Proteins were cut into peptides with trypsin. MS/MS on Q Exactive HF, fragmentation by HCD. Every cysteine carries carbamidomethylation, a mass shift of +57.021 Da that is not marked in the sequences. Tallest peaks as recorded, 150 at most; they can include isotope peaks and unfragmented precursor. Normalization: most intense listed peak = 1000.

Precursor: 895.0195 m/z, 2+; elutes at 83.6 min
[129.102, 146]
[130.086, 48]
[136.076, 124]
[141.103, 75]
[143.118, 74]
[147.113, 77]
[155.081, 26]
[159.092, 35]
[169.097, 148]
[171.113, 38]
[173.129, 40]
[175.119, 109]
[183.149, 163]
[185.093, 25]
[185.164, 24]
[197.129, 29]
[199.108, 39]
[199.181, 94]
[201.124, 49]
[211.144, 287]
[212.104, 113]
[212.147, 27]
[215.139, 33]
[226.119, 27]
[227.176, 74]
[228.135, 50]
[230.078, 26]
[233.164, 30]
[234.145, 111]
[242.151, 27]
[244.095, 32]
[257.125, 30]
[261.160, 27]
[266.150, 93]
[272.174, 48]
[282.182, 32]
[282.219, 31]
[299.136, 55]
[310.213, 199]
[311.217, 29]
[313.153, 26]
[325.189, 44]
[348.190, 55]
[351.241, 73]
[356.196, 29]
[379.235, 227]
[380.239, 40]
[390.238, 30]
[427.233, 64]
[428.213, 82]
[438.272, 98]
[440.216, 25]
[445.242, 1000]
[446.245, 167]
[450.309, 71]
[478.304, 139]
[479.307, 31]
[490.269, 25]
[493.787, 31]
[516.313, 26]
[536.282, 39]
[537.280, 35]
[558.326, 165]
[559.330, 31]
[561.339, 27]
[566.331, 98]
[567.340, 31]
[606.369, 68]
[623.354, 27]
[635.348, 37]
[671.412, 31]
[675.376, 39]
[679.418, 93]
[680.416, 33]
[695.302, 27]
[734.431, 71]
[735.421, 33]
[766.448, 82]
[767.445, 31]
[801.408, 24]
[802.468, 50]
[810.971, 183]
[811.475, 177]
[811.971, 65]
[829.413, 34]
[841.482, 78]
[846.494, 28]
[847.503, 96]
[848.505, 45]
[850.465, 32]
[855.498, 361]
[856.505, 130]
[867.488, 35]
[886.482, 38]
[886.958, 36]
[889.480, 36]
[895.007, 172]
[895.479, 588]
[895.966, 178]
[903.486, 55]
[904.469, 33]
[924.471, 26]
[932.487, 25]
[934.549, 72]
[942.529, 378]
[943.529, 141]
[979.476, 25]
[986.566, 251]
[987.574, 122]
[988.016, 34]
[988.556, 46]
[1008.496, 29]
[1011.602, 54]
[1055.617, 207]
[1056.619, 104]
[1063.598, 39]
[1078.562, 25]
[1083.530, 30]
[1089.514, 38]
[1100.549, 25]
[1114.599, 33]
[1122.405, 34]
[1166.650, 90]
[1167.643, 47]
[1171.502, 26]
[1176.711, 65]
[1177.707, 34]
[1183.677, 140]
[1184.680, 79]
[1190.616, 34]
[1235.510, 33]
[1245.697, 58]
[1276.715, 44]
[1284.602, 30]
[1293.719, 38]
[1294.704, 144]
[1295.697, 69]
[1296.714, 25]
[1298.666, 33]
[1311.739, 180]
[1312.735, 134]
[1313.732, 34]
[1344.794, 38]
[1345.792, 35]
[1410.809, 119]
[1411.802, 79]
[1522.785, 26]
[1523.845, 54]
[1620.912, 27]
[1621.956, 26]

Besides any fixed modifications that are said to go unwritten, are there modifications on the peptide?
No modification to report.

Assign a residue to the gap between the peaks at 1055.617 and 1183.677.
A difference of 128.060 is observed; it matches glutamine (Q), residue mass 128.059.

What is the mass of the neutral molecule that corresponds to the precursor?
Multiplying (m/z − 1.00728) by 2 gives a neutral mass of 1788.024 Da.

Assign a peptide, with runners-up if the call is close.
PAPLVQQLSPSLLPNSK
How sure: 99%

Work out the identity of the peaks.
ion	m/z
y1	147.113
y2	234.145
y3	348.190
y4	445.242
y5	558.326
y6	671.412
y8	855.498
y9	942.529
y10	1055.617
y11	1183.677
y12	1311.739
y13	1410.809
y15^2	810.971
y16^2	846.494
b2	169.097
b3	266.150
b4	379.235
b5	478.304
b6	606.369
b7	734.431
b8	847.503
b9	934.549
b13	1344.794
y1-18	129.102
y1-17	130.086
y4-18	427.233
y4-17	428.213
y11-17	1166.650
y12-18	1293.719
y12-17	1294.704
y15-17^2	802.468
a2	141.103
a4	351.241
a5	450.309
int(LS-28)	173.129
int(PL-28)	183.149
int(SP)	185.093
int(LL-28)	199.181
int(LS)	201.124
int(PL)	211.144
int(PN)	212.104
int(LL)	227.176
int(VQ)	228.135
int(QL)	242.151
int(QQ)	257.125
int(APL)	282.182
int(PNS)	299.136
int(PLV)	310.213
int(LPN)	325.189
int(VQQ)	356.196
int(PLVQ)	438.272
int(PLVQQ)	566.331
int(PLVQQL)	679.418
int(PL) iso1	212.147
int(PLV) iso1	311.217
b4 iso1	380.239
y4 iso1	446.245
b5 iso1	479.307
y5 iso1	559.330
int(PLVQQ) iso1	567.340
int(PLVQQL) iso1	680.416
y15^2 iso1	811.475
y15^2 iso2	811.971
b8 iso1	848.505
y8 iso1	856.505
y9 iso1	943.529
y10 iso1	1056.619
y11-17 iso1	1167.643
y11 iso1	1184.680
y12-17 iso1	1295.697
y12 iso1	1312.735
y12 iso2	1313.732
b13 iso1	1345.792
y13 iso1	1411.802

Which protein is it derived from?
ATPase MORC2 (MORC2, Q9Y6X9), residues 688 to 704.